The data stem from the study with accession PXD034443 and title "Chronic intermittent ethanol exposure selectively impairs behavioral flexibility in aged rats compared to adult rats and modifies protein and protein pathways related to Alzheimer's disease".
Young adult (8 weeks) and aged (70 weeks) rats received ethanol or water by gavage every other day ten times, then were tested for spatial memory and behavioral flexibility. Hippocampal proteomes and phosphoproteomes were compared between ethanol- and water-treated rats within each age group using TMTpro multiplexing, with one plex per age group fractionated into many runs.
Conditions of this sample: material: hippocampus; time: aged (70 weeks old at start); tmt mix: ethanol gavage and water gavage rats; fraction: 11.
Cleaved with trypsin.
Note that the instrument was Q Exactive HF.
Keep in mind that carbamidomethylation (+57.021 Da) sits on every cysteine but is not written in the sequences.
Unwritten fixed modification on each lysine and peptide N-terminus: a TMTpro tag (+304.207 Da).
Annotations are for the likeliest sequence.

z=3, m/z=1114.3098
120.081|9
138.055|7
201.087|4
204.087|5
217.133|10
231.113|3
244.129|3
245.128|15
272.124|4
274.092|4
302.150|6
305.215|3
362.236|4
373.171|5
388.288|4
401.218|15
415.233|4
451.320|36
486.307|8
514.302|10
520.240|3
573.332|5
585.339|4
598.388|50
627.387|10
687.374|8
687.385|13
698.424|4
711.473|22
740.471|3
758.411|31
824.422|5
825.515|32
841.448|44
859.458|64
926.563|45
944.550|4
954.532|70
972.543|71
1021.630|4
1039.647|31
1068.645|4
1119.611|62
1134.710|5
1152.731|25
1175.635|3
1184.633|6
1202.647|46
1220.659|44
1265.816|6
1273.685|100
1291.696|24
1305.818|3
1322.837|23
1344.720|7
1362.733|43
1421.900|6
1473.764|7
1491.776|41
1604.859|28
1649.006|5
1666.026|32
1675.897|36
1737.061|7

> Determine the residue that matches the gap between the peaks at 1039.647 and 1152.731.
Delta = 113.084; match: leucine or isoleucine (L/I) (residue mass 113.084).

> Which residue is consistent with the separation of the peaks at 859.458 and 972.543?
The separation is 113.085, consistent with leucine or isoleucine (L/I) at residue mass 113.084.

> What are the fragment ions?
y1 +K at 451.320, y2 +F at 598.388, y3 +L at 711.473, y4 +N at 825.515, y5 +T at 926.563, y6 +L at 1039.647, y7 +L at 1152.731, y8 +I at 1265.816, y9 +G at 1322.837, y10 +V at 1421.900, y12 +PF at 1666.026, y13 +A at 1737.061, b1 +G at 362.236, b3 +PN at 573.332, b4 +N at 687.374, b5 +A at 758.411, b6 +T at 859.458, b7 +L at 972.543, b8 +F at 1119.611, b9 +T at 1220.659, b10 +A at 1291.696, b11 +A at 1362.733, b12 +E at 1491.776, b13 +I at 1604.859, b14 +A at 1675.897, y6-H2O at 1021.630, y7-H2O at 1134.710, y9-NH3 at 1305.818, y12-NH3 at 1649.006, b6-H2O at 841.448, b7-H2O at 954.532, b9-H2O at 1202.647, b10-H2O at 1273.685, b11-H2O at 1344.720, b12-H2O at 1473.764, a7 at 944.550, internal AE at 201.087, internal PF-CO at 217.133, internal TAA at 244.129, internal PF at 245.128, internal AAE at 272.124, internal TAAE at 373.171, internal PFVG at 401.218, internal APFV at 415.233, internal PFVGI at 514.302, internal PFVGIL at 627.387, imm F at 120.081, cleaved tag at 305.215

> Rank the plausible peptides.
  GPNNATLFTAAEIAPFVGILLTNLFK - 99%

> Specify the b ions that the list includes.
b1, b3, b4, b5, b6, b7, b8, b9, b10, b11, b12, b13 and b14.

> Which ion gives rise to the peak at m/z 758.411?
The ion b5 gives the peak at m/z 758.411; it corresponds to the first 5 residues (GPNNA), charge 1+.

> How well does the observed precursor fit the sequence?
The computed m/z is 1114.3103; the error is therefore -0.5 ppm.

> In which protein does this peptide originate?
Exportin-2 (Cse1l, A0ABK0L107), residues 534 to 559.